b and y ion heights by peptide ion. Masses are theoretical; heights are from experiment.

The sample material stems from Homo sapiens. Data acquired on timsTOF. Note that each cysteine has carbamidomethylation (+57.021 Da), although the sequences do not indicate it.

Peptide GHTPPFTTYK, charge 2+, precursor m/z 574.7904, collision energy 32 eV
195.088	912	b2
296.135	254	b3
512.271	999	y4
756.393	491	y6
839.405	285	b8
853.445	507	y7
954.493	436	y8

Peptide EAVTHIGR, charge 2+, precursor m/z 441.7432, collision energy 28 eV
201.087	128	b2
232.140	184	y2
300.155	247	b3
345.224	552	y3
482.283	783	y4
538.262	111	b5
583.331	999	y5
651.346	89	b6
682.399	495	y6
708.367	81	b7
753.437	192	y7

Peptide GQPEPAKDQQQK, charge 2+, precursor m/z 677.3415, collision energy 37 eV
646.315	999	y5
823.394	482	b8
845.448	646	y7
942.500	494	y8
951.453	564	b9
1168.596	752	y10

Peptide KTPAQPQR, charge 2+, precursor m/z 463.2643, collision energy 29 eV
400.230	174	y3
528.289	253	y4
599.326	404	y5
623.351	365	b6
696.379	999	y6
797.426	443	y7

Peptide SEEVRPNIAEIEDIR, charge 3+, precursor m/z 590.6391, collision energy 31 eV
288.203	184	y2
403.230	561	y3
532.273	476	y4
601.294	69	b5
645.357	999	y5
712.896	715	y12++
774.399	307	y6
777.418	492	y13++
812.390	269	b7
845.436	246	y7

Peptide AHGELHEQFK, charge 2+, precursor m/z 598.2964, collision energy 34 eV
294.181	586	y2
395.167	525	b4
508.251	508	b5
551.282	250	y4
645.310	508	b6
688.341	999	y5
774.353	431	b7
801.425	740	y6
902.411	396	b8
930.468	198	y7
987.489	465	y8
1049.480	250	b9

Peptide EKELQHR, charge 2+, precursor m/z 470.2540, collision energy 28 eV
312.178	180	y2
387.187	386	b3
440.236	466	y3
553.320	999	y4
682.363	493	y5
810.458	380	y6